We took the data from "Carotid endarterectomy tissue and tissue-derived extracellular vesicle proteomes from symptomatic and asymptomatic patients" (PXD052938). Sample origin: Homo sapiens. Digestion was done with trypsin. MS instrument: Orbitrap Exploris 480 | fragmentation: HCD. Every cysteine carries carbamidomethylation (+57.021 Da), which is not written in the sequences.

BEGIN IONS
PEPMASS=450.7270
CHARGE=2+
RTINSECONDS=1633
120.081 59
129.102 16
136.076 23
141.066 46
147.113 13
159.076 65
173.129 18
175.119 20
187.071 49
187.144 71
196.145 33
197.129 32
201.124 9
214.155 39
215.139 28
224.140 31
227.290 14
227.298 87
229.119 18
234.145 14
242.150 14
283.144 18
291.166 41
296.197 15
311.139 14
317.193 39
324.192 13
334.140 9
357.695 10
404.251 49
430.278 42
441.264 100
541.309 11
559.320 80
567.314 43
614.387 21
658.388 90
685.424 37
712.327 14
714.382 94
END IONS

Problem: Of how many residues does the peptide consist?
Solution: Residues: 8.

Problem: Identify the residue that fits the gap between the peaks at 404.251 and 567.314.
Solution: Measured gap 163.063 versus residue mass 163.063: a match to tyrosine (Y).

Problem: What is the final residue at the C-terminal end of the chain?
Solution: It is lysine (K).

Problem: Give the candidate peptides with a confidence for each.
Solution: GEFYIGSK
How sure: secure, 99%
Other candidates: none close

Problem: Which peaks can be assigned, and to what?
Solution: 120.08 [imm F] | 129.10 [y1-H2O] | 136.08 [imm Y] | 147.11 [y1] | 159.08 [a2] | 187.07 [b2] | 234.15 [y2] | 291.17 [y3] | 334.14 [b3] | 357.70 [y6^2] | 404.25 [y4] | 567.31 [y5] | 714.38 [y6]
Probably co-isolated: QLVEIAAR (2+), giving 175.12 [y1] | 242.15 [b2] | 317.19 [y3] | 430.28 [y4] | 559.32 [y5] | 658.39 [y6]